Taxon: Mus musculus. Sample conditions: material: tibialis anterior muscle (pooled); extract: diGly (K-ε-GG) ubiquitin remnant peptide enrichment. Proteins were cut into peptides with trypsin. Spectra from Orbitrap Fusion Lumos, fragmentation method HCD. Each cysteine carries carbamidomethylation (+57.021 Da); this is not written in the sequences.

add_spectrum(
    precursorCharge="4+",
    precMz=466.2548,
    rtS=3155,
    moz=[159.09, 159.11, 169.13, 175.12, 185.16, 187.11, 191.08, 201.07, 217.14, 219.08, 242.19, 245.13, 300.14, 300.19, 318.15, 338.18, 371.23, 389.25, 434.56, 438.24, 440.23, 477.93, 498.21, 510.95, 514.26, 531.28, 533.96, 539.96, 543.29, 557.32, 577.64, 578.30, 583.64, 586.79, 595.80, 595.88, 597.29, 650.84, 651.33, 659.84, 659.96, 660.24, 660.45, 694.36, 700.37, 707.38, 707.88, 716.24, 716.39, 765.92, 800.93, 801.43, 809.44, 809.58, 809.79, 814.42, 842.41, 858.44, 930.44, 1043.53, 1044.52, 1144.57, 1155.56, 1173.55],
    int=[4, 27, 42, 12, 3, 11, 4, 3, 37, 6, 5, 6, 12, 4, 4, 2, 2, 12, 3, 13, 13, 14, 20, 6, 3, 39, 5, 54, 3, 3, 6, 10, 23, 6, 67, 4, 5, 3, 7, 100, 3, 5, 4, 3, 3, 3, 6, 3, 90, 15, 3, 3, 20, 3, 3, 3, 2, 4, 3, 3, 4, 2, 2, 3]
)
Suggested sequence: IMSVIKEWGTGRDTLR
Probability correct: 99%
Molecular formula: C81H136N24O24S | Monoisotopic mass: 1860.9880 Da | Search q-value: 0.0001 | Protein: Sarcoplasmic/endoplasmic reticulum calcium ATPase 1 (Atp2a1, Q8R429) | Position in protein: 545-560 | Organism: Mus musculus | Precursor neutral mass: 1860.990 Da | Residues the ladder does not order: G9-D13, T14-L15
Fragment annotation:
159.09 immonium W
159.11 int SV-CO
175.12 y1
187.11 int SV
191.08 int MS-CO
201.07 int MS-H2O
217.14 a2
219.08 int MS
242.19 int IK
245.13 b2
300.14 int MSV-H2O
318.15 int MSV
389.25 y3
438.24 y8 2+
440.23 y11 3+
477.93 y12 3+
510.95 y13 3+
531.28 y9 2+
539.96 y14 3+
583.64 y15 3+
586.79 y10-H2O 2+
595.80 y10 2+
650.84 y11-H2O 2+
651.33 y11-NH3 2+
659.84 y11 2+
700.37 y6-NH3
707.38 y12-H2O 2+
707.88 y12-NH3 2+
716.39 y12 2+
765.92 y13 2+
800.93 y14-NH3 2+
801.43 y14-NH3 2+ M+1
809.44 y14 2+
858.44 y8-NH3
1043.53 y9-H2O
1044.52 y9-NH3
1173.55 y10-NH3